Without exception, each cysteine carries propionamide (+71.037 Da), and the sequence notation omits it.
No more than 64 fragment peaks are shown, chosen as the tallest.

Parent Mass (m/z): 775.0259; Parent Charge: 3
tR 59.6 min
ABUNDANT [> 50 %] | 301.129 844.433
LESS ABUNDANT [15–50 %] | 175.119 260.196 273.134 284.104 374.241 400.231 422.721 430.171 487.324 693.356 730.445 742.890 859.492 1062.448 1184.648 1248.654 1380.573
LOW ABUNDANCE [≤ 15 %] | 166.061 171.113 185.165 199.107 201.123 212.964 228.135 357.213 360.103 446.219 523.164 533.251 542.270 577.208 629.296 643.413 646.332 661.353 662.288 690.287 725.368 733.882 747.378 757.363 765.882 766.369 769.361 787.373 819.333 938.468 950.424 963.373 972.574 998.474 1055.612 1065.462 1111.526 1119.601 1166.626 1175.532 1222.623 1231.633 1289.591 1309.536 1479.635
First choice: HFSGLSGTYDEDAVPTLSPCR
Estimated probability: 0.99
Modified residues: only the fixed ones
Bond coverage: 13 of 20
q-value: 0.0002
Observed mass: 2322.056 Da
Order taken from the database: H1-L5, G7-T8, E11-D12, P19-C20
Peak labels:
y1 175.119
y3 446.219
y4 533.251
y5 646.332
y6 747.378
y7 844.433
y7++ 422.721
b5 542.270
b6 629.296
b8 787.373
b9 950.424
b10 1065.462
b12 1309.536
b13 1380.573
b14 1479.635
precursor-NH3+++ 769.361
DED internal 360.103
YDED internal 523.164

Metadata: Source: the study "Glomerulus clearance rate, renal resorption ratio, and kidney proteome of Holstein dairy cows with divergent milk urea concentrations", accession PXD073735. The sample was obtained from Bos taurus. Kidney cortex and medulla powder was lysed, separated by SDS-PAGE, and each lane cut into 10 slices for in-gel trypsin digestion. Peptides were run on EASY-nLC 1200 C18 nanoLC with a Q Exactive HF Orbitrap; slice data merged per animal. The sample: strain: German Holstein; material: kidney cortex and medulla; medium: total mixed ration, 15% crude protein. Enzyme: trypsin. MS used: Q Exactive HF.